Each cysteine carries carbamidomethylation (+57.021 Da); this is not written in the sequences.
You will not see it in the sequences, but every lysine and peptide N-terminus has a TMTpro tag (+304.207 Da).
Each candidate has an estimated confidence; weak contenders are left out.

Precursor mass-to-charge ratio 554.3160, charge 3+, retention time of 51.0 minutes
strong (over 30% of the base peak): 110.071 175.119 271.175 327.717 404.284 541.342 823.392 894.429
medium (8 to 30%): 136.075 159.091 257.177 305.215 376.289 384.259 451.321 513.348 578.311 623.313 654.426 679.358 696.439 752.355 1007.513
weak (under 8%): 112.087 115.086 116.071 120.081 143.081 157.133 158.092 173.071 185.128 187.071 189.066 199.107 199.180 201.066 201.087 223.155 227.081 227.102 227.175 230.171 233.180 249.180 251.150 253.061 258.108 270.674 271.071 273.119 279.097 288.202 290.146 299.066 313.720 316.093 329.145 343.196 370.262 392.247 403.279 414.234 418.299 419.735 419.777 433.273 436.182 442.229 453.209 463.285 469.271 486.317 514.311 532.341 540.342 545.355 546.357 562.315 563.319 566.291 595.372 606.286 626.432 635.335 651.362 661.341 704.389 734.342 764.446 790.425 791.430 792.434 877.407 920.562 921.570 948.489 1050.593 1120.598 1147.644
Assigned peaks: {"110.07": "immonium H", "112.09": "immonium R-NH3", "115.09": "internal AA-CO", "136.08": "immonium Y", "143.08": "internal AA", "157.13": "internal LA-CO", "158.09": "y(1)-NH3", "175.12": "y(1)", "185.13": "internal LA", "187.07": "internal EG", "199.18": "internal LL-CO", "201.09": "internal AE", "223.16": "internal HL-CO", "227.18": "internal LL", "251.15": "internal HL", "258.11": "internal AEG", "271.18": "b(2)++", "273.12": "y(2)-NH3", "279.10": "internal YD", "290.15": "y(2)", "305.22": "cleaved tag", "327.72": "b(3)++", "329.15": "internal AAEG", "376.29": "a(1)", "384.26": "b(4)++", "404.28": "b(1)", "419.78": "b(5)++", "436.18": "y(3)-NH3", "453.21": "y(3)", "513.35": "a(2)", "541.34": "b(2)", "566.29": "y(4)", "606.29": "y(5)-NH3", "623.31": "y(5)", "626.43": "a(3)", "654.43": "b(3)", "734.34": "y(6)-H2O", "752.36": "y(6)", "823.39": "y(7)", "877.41": "y(8)-NH3", "894.43": "y(8)", "1007.51": "y(9)", "1120.60": "y(10)"}
Proposed peptides:
1) VHLLAAEGLYDR 99%
Mods: only the fixed ones | Calculated mass: 1659.9269 Da | Explained intensity: 76% | Backbone bonds with an ion: 11 of 11 | From protein: C2 calcium-dependent domain-containing protein 4C (C2CD4C, Q8TF44) | Location: 324-335 | Species: Homo sapiens | Precursor neutral mass: 1659.926 Da

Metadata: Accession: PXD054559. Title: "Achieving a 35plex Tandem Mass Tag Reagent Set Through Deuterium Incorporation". The sample was obtained from Homo sapiens. Conditions of this sample: material: cells. Proteolysis was carried out with trypsin. Method used for fragmentation: HCD.